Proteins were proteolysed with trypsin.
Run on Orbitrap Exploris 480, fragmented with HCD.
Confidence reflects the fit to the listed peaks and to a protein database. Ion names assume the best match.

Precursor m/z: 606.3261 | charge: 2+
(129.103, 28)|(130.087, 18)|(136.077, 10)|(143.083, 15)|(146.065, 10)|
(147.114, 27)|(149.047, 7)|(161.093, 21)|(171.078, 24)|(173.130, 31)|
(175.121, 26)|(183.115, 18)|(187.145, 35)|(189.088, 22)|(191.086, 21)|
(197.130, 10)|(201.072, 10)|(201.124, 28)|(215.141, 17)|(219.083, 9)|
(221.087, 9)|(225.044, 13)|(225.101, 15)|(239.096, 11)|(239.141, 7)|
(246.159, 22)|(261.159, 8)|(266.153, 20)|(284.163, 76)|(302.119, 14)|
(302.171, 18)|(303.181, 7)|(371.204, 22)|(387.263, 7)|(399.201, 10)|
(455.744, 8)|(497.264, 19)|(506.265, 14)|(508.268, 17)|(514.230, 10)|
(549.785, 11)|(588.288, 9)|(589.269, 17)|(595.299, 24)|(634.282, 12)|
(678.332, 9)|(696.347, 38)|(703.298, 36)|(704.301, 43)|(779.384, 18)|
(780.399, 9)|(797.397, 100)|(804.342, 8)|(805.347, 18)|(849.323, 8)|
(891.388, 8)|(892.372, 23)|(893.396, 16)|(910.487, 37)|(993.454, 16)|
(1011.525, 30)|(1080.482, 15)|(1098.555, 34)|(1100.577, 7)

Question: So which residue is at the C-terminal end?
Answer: Lysine, i.e. K.

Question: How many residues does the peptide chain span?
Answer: Length: 11 residues.

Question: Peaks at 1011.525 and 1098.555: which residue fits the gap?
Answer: Subtraction gives 87.030, which matches the residue mass of serine (S) (87.032).

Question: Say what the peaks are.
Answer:
147.114,y1 +K
371.204,y3 +SH
508.268,y4 +H
595.299,y5 +S
696.347,y6 +T
797.397,y7 +T
399.201,y7 2+
910.487,y8 +L
455.744,y8 2+
1011.525,y9 +T
506.265,y9 2+
1098.555,y10 +S
549.785,y10 2+
201.124,b2 +IS
302.171,b3 +T
129.103,y1-H2O
130.087,y1-NH3
678.332,y6-H2O
779.384,y7-H2O
497.264,y9-H2O 2+
183.115,b2-H2O
284.163,b3-H2O
173.130,a2
161.093,int(ST-CO)
171.078,int(ST-H2O)
187.145,int(TL-CO)
189.088,int(ST)
197.130,int(TL-H2O)
215.141,int(TL)
225.101,int(SH)

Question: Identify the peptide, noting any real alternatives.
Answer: ISTLTTSHSHK
Estimated probability: 99%
Runners-up: none

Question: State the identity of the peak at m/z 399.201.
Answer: You are looking at y7 2+ at m/z 399.201, which corresponds to the last 7 residues (TTSHSHK), charge 2+.

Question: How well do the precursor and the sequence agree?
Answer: +5.8 ppm, based on a calculated m/z of 606.3226.

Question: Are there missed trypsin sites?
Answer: Missed cleavages: none.

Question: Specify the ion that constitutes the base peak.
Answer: m/z 797.397 = y7; the last 7 residues (TTSHSHK), charge 1+.